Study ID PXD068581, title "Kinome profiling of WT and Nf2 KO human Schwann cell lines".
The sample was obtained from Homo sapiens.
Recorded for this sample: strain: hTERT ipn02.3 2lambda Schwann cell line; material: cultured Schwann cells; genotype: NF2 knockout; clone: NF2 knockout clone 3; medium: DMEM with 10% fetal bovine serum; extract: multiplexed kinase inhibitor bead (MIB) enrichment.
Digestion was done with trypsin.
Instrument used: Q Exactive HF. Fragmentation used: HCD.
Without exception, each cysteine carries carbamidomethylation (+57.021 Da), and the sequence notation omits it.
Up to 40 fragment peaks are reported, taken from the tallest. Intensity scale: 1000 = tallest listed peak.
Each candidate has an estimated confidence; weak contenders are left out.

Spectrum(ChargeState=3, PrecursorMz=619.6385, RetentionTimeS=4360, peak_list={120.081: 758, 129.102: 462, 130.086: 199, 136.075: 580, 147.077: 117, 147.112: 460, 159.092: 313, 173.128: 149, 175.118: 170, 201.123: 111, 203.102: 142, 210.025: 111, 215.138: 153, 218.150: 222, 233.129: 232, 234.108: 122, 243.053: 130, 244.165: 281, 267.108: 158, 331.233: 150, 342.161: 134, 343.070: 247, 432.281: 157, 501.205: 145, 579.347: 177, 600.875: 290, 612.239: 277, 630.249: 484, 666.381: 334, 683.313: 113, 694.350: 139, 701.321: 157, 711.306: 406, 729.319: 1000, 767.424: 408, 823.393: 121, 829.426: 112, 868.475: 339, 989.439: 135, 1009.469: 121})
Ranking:
1) EAYHEVPYTTSFTLAK (0.99)
Calculated mass: 1855.8992 Da
Error: -3.0 ppm
Intensity explained: 72%
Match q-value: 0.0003
Organism: Homo sapiens
Neutral mass: 1855.894 Da
Specificity: one end was not made by the enzyme
Order not fixed by the main ion series: E1-H4, P7-Y8
Labelled peaks: 147.112 is y(1) +K; 218.150 is y(2) +A; 331.233 is y(3) +L; 432.281 is y(4) +T; 579.347 is y(5) +F; 666.381 is y(6) +S; 767.424 is y(7) +T; 868.475 is y(8) +T; 501.205 is b(4); 630.249 is b(5) +E; 729.319 is b(6) +V; 989.439 is b(8) +PY; 129.102 is y(1)-H2O; 130.086 is y(1)-NH3; 201.123 is y(2)-NH3; 612.239 is b(5)-H2O; 711.306 is b(6)-H2O; 701.321 is a(6); 203.102 is internal TT; 215.138 is internal TL; 267.108 is internal HE; 120.081 is imm F; 136.075 is imm Y